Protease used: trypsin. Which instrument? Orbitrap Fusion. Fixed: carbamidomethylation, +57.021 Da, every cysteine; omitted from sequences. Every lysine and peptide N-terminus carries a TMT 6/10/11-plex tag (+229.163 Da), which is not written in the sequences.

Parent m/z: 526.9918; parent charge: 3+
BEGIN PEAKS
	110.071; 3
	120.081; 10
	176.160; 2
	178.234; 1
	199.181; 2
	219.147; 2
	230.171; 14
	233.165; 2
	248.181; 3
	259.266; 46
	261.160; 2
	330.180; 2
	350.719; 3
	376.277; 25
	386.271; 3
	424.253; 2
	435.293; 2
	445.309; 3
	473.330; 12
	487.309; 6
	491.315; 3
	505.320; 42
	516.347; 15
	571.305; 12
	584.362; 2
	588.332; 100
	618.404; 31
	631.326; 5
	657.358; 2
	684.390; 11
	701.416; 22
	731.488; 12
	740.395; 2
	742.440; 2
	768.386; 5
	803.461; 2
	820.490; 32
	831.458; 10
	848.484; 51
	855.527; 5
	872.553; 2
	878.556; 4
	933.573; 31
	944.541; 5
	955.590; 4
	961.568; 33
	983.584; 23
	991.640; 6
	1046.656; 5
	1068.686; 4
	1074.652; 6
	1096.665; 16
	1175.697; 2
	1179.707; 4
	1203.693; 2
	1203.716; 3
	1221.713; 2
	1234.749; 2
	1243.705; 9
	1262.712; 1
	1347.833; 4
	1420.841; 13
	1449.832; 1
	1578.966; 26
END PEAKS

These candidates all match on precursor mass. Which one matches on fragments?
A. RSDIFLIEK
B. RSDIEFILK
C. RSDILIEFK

Option A.

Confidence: 0.99
Peak labels: 376.277: y1; 505.320: y2; 618.404: y3; 731.488: y4; 878.556: y5; 991.640: y6; 386.271: b1; 588.332: b3; 701.416: b4; 848.484: b5; 961.568: b6; 1074.652: b7; 1203.693: b8; 487.309: y2-H2O; 1175.697: y8-H2O; 571.305: b3-NH3; 684.390: b4-NH3; 831.458: b5-NH3; 944.541: b6-NH3; 445.309: a2; 820.490: a5; 933.573: a6; 1046.656: a7; 1578.966: p; 233.165: int(IF-CO); 261.160: int(IF); 120.081: immonium F; 230.171: intact tag